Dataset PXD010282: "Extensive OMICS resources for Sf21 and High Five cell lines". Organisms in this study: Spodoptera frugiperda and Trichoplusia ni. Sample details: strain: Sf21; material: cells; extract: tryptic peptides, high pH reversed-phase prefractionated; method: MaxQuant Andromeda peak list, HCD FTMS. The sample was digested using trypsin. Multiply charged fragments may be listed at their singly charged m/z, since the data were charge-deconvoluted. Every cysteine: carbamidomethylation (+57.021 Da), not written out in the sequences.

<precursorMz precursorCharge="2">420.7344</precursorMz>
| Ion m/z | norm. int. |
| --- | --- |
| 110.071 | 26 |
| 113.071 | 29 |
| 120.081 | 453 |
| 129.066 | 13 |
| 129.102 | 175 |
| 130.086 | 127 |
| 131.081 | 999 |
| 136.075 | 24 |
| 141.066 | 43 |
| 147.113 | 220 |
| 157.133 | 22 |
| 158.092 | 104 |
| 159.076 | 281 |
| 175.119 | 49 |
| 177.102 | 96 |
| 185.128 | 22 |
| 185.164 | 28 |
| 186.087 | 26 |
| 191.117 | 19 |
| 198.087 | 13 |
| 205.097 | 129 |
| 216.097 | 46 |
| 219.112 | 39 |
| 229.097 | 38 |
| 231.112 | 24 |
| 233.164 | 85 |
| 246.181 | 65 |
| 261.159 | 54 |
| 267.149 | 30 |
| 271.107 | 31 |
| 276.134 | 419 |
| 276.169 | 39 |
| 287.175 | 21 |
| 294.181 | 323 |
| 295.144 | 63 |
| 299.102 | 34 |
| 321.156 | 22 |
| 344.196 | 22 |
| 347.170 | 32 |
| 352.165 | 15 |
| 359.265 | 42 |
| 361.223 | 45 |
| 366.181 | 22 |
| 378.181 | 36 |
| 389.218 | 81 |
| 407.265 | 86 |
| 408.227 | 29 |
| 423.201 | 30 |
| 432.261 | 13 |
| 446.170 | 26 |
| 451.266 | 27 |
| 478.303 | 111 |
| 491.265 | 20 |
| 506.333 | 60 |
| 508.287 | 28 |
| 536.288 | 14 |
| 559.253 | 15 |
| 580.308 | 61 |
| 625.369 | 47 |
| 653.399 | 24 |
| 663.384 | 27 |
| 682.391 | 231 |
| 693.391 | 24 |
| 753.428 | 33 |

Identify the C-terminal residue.
K (lysine).

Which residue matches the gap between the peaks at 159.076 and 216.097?
It works out to 57.021, which fits glycine (G) (residue mass 57.021).

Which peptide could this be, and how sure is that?
SAGFALFK (confidence 0.99)

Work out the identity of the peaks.
Imm-F: 120.081
int. AG: 129.066
y1-H2O: 129.102
y1-NH3: 130.086
a2: 131.081
b2-H2O: 141.066
y1: 147.113
int. AL-CO: 157.133
b2: 159.076
int. GF-CO: 177.102
int. AL: 185.128
int. FA-CO: 191.117
b3-H2O: 198.087
int. GF: 205.097
b3: 216.097
int. FA: 219.112
int. LF-CO: 233.164
int. LF: 261.159
int. AGF: 276.134
y2-H2O: 276.169
y2: 294.181
int. AGFA: 347.170
int. GFAL: 389.218
y3: 407.265
y4: 478.303
y5: 625.369
y6: 682.391
y7: 753.428

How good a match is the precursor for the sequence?
Against the calculated m/z of 420.7343, the error is +0.1 ppm.

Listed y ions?
y1, y2, y3, y4, y5, y6 and y7.